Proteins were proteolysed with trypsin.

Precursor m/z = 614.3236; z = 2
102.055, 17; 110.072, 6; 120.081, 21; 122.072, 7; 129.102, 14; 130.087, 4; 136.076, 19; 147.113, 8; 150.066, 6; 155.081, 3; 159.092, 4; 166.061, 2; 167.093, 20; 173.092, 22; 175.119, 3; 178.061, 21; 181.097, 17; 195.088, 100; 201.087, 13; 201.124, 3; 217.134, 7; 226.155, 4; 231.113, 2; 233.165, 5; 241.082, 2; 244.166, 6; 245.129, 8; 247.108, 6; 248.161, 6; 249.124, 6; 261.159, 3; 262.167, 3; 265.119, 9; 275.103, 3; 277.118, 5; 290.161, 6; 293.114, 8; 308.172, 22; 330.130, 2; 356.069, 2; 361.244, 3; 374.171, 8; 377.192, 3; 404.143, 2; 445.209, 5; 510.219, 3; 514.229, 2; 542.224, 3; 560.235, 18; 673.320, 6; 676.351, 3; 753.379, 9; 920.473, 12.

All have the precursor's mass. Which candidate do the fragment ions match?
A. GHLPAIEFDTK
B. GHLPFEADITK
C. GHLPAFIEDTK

Candidate B. Totals of matched b and y ions: 5 for A, 7 for B and 5 for C.

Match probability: 99%
Ions assigned:
195.088: b2
173.092: int(EA-CO)
308.172: b3
120.081: immonium F
167.093: a2
560.235: int(PFEAD)
102.055: immonium E
129.102: y1-H2O
201.087: int(EA)
920.473: y8
245.129: int(PF)
147.113: y1
374.171: int(PFE)
217.134: int(PF-CO)
248.161: y2
110.072: immonium H
249.124: int(FE-CO)
673.320: int(PFEADI)
290.161: b3-H2O
277.118: int(FE)
445.209: int(PFEA)
130.087: y1-NH3
361.244: y3
676.351: y6